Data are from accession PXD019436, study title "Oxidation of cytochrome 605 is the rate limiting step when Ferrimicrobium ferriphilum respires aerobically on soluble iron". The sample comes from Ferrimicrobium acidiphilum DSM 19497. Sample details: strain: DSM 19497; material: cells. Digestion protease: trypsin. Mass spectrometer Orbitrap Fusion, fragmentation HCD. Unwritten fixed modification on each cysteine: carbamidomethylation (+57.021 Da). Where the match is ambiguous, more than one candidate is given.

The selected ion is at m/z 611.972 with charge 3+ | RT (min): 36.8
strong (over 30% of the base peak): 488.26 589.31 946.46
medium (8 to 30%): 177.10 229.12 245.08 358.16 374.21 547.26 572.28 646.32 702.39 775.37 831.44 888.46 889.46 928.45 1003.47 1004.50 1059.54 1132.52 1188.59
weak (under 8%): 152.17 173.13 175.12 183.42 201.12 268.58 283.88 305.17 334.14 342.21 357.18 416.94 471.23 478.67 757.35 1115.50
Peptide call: LSSMQVEIDELTNAQR
Certainty: 0.99
Not ruled out: n/a
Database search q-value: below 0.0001 | From protein: Adenosylhomocysteinase (ahcY, A0A0D8FXT6) | Protein's organism: Ferrimicrobium acidiphilum | Observed mass: 1832.894 Da | Order not fixed by the main ion series: L1-S2, S3-Q5, A14-Q15
Assigned peaks: 173.13 is a2, 175.12 is y1, 201.12 is b2, 229.12 is int. VE, 245.08 is int. DE, 342.21 is int. VEI, 357.18 is y3-NH3, 358.16 is int. EID, 374.21 is y3, 471.23 is y4-NH3, 488.26 is y4, 547.26 is b5, 572.28 is y5-NH3, 589.31 is y5, 646.32 is b6, 702.39 is y6, 757.35 is b7-H2O, 775.37 is b7, 831.44 is y7, 888.46 is b8, 928.45 is y8-H2O, 946.46 is y8, 1003.47 is b9, 1059.54 is y9, 1115.50 is b10-NH3, 1132.52 is b10, 1188.59 is y10